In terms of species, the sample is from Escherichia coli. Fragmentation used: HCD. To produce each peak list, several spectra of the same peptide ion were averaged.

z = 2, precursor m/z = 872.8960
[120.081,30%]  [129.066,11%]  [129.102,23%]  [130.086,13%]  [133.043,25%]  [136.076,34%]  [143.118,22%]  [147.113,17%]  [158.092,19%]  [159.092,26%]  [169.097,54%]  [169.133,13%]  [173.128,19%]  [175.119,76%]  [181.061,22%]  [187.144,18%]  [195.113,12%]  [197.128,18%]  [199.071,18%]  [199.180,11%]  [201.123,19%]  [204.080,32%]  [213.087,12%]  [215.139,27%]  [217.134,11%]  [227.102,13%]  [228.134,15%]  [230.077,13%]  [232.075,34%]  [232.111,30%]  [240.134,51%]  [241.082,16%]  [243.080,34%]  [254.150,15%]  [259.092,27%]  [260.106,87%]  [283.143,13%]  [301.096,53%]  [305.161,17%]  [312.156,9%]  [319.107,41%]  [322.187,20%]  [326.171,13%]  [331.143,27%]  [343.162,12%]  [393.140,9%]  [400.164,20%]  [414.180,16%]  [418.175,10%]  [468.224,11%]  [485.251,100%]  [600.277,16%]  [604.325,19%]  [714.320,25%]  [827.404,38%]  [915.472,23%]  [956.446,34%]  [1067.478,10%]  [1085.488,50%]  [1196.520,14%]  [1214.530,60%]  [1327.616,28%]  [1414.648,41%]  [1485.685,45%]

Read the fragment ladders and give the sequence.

The uncharged mass of the precursor at m/z 872.8960 (2+) is 1743.777 Da.

y fragments, read from the C-terminus, starting with one water and one proton (19.018):
y1 175.119: +156.101 = R
y2 322.187: +147.068 = F
y3 485.251: +163.064 = Y
y4 600.277: +115.026 = D
y5 714.320: +114.043 = N
y6 827.404: +113.084 = L/I
y7 956.446: +129.042 = E
y8 1085.488: +129.042 = E
y9 1214.530: +129.042 = E
y10 1327.616: +113.086 = L/I
y11 1414.648: +87.032 = S
y12 1485.685: +71.037 = A
Beyond the last y ion, up to the whole peptide (MH+): 259.10 = a gap that may be C + R, or M + Q (this step gives no order)

b ions read from the N-terminal end; the starting point is a proton (1.007):
b2 260.106: +259.099 = a gap that may be C + R, or M + Q (this step gives no order)
b3 331.143: +71.037 = A
b4 418.175: +87.032 = S

From these steps alone: {259.099}ASLEEELNDYFR. Mass does not tell L from I, so L stands for either.

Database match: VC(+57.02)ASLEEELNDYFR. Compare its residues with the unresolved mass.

Gap 259.099 -> VC(+57.02) (259.099)
Peptide mass: 1743.777 Da (calculated).

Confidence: 99%
Marked peaks:
m/z 485.251: y3
m/z 260.106: b2
m/z 175.119: y1
m/z 1214.530: y9
m/z 301.096: internal C(+57.02)AS-18
m/z 1085.488: y8
m/z 1485.685: y12
m/z 1414.648: y11
m/z 319.107: internal C(+57.02)AS
m/z 827.404: y6
m/z 136.076: Y immonium
m/z 232.075: internal C(+57.02)A
m/z 956.446: y7
m/z 204.080: internal C(+57.02)A-28
m/z 120.081: F immonium
m/z 232.111: a2
m/z 1327.616: y10
m/z 331.143: b3
m/z 259.092: internal EE
m/z 714.320: y5
m/z 133.043: C(cam) immonium
m/z 400.164: b4-18
m/z 322.187: y2
m/z 173.128: internal SL-28
m/z 201.123: internal SL
m/z 158.092: y1-17
m/z 305.161: y2-17
m/z 241.082: internal EE-18
m/z 600.277: y4
m/z 228.134: internal LN
m/z 1196.520: y9-18
m/z 230.077: internal ND
m/z 343.162: internal LND
m/z 468.224: y3-17
m/z 1067.478: y8-18
m/z 418.175: b4
m/z 393.140: internal NDY